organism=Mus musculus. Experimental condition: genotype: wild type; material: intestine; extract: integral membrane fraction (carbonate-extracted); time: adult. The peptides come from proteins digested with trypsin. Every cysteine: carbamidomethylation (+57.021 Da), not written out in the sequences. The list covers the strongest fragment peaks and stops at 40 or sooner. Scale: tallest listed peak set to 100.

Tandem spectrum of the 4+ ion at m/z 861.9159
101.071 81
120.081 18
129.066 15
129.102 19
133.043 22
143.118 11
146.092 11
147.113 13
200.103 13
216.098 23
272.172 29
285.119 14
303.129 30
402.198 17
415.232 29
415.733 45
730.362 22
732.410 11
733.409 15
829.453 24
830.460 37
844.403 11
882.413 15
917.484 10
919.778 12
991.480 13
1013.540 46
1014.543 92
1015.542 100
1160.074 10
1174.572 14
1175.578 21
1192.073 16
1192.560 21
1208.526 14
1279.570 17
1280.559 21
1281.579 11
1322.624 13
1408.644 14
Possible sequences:
  SSQVASQLNFGEEAFKFDGPISDRPM[Oxidation]SNLEK: 90%
Monoisotopic mass: 3443.6303 Da; Precursor error: +1.2 ppm; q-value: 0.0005; Precursor neutral mass: 3443.634 Da; Order not fixed by the main ion series: S1-Q3, S6-Q7, N9-F10, G11-D18, G19-I21, S22-E30
Fragment matches:
* 101.071 = imm(Q)
* 120.081 = imm(F)
* 129.102 = y1-H2O
* 147.113 = y1
* 285.119 = b3-H2O
* 303.129 = b3
* 402.198 = b4
* 730.362 = y13++
* 919.778 = y24+++
* 991.480 = y26+++
* 1192.073 = y21++
* 1192.560 = y10
* 1322.624 = y23++